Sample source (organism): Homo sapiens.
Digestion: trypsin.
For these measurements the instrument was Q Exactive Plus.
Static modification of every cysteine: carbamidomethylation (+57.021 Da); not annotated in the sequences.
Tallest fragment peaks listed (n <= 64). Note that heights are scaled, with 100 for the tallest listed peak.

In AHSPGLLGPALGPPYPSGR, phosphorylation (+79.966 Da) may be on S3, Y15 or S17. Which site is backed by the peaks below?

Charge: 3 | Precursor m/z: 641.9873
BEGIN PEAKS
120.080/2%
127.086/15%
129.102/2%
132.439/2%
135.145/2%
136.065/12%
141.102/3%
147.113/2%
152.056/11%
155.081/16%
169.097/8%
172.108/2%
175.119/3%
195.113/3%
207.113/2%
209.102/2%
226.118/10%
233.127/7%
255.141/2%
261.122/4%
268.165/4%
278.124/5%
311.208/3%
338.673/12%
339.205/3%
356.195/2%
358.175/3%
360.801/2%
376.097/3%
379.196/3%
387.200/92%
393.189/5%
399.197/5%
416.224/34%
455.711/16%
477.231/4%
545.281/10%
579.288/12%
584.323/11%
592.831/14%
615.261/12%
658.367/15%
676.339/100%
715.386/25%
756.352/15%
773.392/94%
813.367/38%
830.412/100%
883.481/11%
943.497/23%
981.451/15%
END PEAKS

On the basis of y6 at 676.339, y7 at 773.392 and y8 at 830.412, the site that fits is S3, not Y15. y6 at 676.339, y7 at 773.392 and y8 at 830.412: consistent with S3, not with S17. Assigned site S3: AHS(ph)PGLLGPALGPPYPSGR.

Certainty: 99%
Fragment ions:
127.086,int. PG-CO
141.102,int. PA-CO
155.081,int. PG
169.097,int. PA
175.119,y1
195.113,int. PP
209.102,b2
226.118,int. GPA
233.127,int. PY-CO
261.122,int. PY
268.165,int. PGL
278.124,b3-H3PO4
338.673,y6^2
358.175,int. PPY
376.097,b3
387.200,y7^2
399.197,y4-NH3
416.224,y4
455.711,b9^2
545.281,b6-H3PO4
579.288,y5
658.367,b7-H3PO4
676.339,y6
715.386,b8-H3PO4
773.392,y7
813.367,b8
830.412,y8
883.481,b10-H3PO4
943.497,y9
981.451,b10